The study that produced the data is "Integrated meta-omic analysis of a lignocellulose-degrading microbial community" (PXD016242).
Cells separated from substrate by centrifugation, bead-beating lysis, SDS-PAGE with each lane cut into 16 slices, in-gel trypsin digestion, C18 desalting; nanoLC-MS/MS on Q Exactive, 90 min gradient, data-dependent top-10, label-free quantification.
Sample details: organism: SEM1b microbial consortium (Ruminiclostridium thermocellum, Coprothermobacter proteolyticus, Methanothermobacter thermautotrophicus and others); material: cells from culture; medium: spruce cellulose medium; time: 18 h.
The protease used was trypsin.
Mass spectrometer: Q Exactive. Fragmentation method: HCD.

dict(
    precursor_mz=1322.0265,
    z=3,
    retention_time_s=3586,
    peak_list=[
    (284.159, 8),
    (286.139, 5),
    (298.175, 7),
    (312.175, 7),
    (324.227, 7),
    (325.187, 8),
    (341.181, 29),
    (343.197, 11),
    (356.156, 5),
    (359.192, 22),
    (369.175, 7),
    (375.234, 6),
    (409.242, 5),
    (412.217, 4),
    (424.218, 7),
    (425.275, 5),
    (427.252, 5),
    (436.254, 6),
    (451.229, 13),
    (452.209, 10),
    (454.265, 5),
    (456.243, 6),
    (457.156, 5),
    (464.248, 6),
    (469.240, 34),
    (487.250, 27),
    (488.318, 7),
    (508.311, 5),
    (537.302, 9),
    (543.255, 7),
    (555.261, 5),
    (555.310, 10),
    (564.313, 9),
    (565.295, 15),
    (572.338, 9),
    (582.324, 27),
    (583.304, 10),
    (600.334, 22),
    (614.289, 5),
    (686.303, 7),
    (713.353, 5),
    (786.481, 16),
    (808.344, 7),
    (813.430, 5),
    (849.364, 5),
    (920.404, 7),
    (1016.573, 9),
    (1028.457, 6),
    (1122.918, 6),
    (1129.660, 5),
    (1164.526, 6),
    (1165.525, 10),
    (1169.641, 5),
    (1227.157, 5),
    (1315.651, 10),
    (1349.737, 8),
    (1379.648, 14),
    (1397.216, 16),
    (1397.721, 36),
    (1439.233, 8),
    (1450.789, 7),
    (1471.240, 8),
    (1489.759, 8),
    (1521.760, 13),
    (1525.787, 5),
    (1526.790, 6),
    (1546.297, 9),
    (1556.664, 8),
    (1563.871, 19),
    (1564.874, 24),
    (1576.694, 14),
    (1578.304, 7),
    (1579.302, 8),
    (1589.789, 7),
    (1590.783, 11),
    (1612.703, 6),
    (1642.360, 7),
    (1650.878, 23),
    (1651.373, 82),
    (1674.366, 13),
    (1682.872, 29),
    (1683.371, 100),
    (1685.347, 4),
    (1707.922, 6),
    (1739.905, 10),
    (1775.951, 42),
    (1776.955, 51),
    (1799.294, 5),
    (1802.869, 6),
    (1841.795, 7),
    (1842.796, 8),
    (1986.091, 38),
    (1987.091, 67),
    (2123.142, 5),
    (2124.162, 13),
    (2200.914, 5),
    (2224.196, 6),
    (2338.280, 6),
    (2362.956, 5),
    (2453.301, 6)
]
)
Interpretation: GSITQLPILTM[+15.9949]PEDDITHPIPDLTGYITEGQIILSR [0.90]
Elemental formula: C176H287N43O58S; Calculated mass: 3963.0551 Da; Error: +0.7 ppm; Intensity explained: 64%; Backbone bonds with an ion: 17 of 35; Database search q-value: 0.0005; Protein match: V-type ATP synthase beta chain (atpB, I4BW72); Protein positions: 297-332; Protein's organism: Acetomicrobium mobile; Order taken from the database: G1-T4, P7-M11, P12-E13, D14-I16, P19-I20, P21-D22, G25-Y26, T28-E29, G30-I32, L34-R36
Interpreted peaks: [(375.234, "y3"), (488.318, "y4"), (786.481, "y7"), (1016.573, "y9"), (1129.660, "y10"), (1349.737, "y12"), (1450.789, "y13"), (1563.871, "y14"), (1775.951, "y16"), (1986.091, "y18"), (2123.142, "y19"), (2224.196, "y20"), (1397.216, "y25++"), (1682.872, "y30++"), (359.192, "b4"), (487.250, "b5"), (600.334, "b6"), (1397.721, "b13"), (1589.789, "b29++"), (1650.878, "y30-CH4SO++"), (1674.366, "y30-NH3++"), (341.181, "b4-H2O"), (469.240, "b5-H2O"), (582.324, "b6-H2O"), (583.304, "b6-NH3"), (572.338, "a6"), (324.227, "int LPI"), (325.187, "int ITQ-H2O"), (343.197, "int ITQ"), (425.275, "int PILT"), (457.156, "int PEDD"), (1564.874, "y14 isotope"), (1651.373, "y30-CH4SO++ isotope"), (1683.371, "y30++ isotope"), (1776.955, "y16 isotope"), (1987.091, "y18 isotope")]